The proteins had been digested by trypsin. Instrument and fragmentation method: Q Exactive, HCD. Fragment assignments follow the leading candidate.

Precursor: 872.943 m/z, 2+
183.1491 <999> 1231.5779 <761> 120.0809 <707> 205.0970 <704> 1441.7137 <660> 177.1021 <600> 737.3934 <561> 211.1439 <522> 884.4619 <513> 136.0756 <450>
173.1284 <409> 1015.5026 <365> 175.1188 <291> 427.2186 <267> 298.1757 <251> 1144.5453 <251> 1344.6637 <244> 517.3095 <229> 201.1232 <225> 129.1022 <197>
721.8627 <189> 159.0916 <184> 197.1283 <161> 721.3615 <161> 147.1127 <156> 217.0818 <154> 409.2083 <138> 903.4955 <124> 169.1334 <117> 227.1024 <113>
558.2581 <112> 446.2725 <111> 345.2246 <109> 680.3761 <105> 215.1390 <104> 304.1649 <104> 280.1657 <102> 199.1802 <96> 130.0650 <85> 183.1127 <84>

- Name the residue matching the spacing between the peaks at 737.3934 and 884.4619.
  The gap amounts to 147.0685; the matching residue is phenylalanine (F) at residue mass 147.0684.

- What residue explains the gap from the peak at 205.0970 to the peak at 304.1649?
  Delta = 99.0679; match: valine (V) (residue mass 99.0684).

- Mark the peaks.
  y1 (175.1188), y3 (345.2246), y4 (446.2725), y5 (517.3095), y6 (680.3761), y7 (737.3934), y8 (884.4619), y9 (1015.5026), y10 (1144.5453), y11 (1231.5779), y12 (1344.6637), y13 (1441.7137), y13^2 (721.3615), b2 (205.0970), b3 (304.1649), a2 (177.1021), internal VP-28 (169.1334), internal LS-28 (173.1284), internal LS-18 (183.1127), internal PL-28 (183.1491), internal VP (197.1283), internal LS (201.1232), internal PL (211.1439), internal SE (217.0818), internal PLS-18 (280.1657), internal PLS (298.1757), internal PLSE (427.2186), internal PLSEM (558.2581), imm. F (120.0809), imm. Y (136.0756), y13^2 isotope (721.8627)

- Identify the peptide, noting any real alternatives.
  GFVPLSEMFGYATGLR
ID confidence: 99%

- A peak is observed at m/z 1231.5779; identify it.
  m/z 1231.5779 is due to y11, that is, the last 11 residues (SEMFGYATGLR), charge 1+.

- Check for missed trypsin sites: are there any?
  Missed cleavages: none.

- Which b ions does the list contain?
  b2 and b3.